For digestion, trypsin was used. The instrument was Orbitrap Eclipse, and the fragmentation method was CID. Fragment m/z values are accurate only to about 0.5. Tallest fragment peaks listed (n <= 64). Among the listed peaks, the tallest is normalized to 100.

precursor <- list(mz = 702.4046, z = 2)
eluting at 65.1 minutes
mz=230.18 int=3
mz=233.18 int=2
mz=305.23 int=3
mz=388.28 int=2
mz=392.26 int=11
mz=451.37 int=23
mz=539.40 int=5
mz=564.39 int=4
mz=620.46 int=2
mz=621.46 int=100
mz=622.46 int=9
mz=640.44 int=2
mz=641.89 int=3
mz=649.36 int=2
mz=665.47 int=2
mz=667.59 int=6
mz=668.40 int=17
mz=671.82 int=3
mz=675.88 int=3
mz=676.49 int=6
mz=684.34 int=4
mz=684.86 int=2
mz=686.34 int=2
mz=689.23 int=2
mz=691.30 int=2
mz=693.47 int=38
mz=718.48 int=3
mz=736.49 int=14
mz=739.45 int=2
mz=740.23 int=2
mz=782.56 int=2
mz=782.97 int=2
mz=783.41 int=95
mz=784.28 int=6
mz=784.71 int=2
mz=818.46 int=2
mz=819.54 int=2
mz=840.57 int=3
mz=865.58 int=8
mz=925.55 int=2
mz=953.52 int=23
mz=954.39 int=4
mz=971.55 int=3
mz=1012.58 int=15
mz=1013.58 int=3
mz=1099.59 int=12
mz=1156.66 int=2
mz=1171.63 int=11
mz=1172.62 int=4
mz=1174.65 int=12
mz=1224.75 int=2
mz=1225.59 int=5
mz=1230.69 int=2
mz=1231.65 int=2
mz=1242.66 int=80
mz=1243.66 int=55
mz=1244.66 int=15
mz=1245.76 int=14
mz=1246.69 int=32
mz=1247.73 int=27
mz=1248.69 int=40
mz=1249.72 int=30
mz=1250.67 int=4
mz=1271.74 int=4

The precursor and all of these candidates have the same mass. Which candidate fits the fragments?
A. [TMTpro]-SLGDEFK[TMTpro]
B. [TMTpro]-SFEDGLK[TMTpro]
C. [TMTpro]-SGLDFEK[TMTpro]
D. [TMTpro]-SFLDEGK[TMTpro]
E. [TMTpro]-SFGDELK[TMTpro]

Candidate B, [TMTpro]-SFEDGLK[TMTpro]. Matched b and y ions stand at 4 for A, 12 for B, 4 for C, 6 for D and 9 for E.

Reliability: 99%
Explained peaks:
392.26	b1
451.37	y1
539.40	b2
564.39	y2
621.46	y3
622.46	y3 isotope
640.44	a3
668.40	b3
693.47	precursor-H2O 2+
718.48	y4-H2O
736.49	y4
783.41	b4
784.28	b4 isotope
840.57	b5
865.58	y5
925.55	a6
953.52	b6
954.39	b6 isotope
1012.58	y6
1013.58	y6 isotope